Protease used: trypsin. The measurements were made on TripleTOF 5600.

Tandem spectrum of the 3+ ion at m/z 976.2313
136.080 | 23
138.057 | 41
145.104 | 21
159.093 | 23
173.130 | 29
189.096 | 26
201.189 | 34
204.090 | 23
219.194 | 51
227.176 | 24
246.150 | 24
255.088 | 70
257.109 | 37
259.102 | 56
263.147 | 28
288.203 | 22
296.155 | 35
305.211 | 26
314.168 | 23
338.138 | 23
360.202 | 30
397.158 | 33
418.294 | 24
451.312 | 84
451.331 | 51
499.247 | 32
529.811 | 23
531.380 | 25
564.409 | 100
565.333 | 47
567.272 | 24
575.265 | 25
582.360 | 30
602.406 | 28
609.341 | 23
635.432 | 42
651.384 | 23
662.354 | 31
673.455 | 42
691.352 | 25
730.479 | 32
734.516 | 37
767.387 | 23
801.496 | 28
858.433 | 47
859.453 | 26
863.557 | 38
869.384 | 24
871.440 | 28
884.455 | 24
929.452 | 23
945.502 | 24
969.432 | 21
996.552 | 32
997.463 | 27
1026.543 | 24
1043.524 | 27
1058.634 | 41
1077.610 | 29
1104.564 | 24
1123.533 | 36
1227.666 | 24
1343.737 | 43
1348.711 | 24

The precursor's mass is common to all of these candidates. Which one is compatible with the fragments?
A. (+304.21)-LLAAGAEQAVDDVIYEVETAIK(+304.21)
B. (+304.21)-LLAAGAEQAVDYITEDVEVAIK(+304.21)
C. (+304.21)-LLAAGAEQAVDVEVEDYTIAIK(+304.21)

Option B. Number of matched b and y ions: 9 for A, 11 for B and 9 for C.

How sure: almost certain
Fragment ions:
tag ion	305.21
b1	418.29
y1	451.31
b2	531.38
y2	564.41
y3	635.43
b4	673.46
b5	730.48
y4	734.52
y5	863.56
b8	1058.63
b11	1343.74